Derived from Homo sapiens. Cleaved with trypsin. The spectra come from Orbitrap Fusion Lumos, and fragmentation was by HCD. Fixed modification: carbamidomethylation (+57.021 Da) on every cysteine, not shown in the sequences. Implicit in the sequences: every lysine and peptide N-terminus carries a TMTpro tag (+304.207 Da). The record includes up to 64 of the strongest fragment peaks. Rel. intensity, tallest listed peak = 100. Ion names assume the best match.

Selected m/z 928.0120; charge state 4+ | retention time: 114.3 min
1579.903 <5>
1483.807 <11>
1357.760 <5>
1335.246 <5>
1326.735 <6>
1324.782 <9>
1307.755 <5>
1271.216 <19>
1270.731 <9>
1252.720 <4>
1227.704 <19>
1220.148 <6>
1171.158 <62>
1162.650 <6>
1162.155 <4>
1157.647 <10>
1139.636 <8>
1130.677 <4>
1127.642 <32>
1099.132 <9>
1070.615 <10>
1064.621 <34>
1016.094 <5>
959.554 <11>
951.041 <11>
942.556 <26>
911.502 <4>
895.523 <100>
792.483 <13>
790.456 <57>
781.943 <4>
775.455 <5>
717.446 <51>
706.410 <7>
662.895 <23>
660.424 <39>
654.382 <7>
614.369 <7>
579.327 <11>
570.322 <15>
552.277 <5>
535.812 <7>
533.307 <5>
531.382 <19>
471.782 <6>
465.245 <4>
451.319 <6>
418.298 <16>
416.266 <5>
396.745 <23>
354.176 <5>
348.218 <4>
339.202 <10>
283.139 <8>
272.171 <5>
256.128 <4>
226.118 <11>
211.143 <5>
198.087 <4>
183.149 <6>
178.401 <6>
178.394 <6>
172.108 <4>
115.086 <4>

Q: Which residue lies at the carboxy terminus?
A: Arginine, i.e. R.

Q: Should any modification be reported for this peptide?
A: Yes. To report: phosphorylation on S12.

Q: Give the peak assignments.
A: 895.523: y17^2+; 1171.158: y23-H3PO4^2+; 790.456: y15^2+; 717.446: b4; 660.424: b3; 1064.621: y20^2+; 1127.642: y22-H3PO4^2+; 942.556: b6; 662.895: y12^2+; 396.745: y7^2+; 1227.704: y24-H3PO4^2+; 531.382: b2; 1271.216: y25-H3PO4^2+; 418.298: b1; 792.483: y7; 226.118: internal PQ; 959.554: y18^2+; 951.041: y18-NH3^2+; 1483.807: b12-H3PO4; 339.202: internal PLQ; 1070.615: b7; 1157.647: b8; 1324.782: y12; 1270.731: b9; 1099.132: y21-H3PO4^2+; 1139.636: b8-H2O; 283.139: internal GPQ; 706.410: y13^2+; 614.369: y11^2+; 654.382: y12-NH3^2+; 183.149: internal PL-CO; 1220.148: y23^2+; 1335.246: y26-H3PO4^2+; 211.143: internal PL; 1357.760: b10; 354.176: internal PQQ; 775.455: y7-NH3; 1579.903: y15; 272.171: y2; 1307.755: y12-NH3; 533.307: internal PPPQI; 1016.094: y19^2+; 1130.677: y10; 348.218: y6^2+; 781.943: y15-NH3^2+; 1252.720: b9-H2O; 256.128: internal PAS

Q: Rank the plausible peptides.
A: {"ILEGPQQSLSGS(ph)PLQPIPASPPPQIPPGLRPR": "99%"}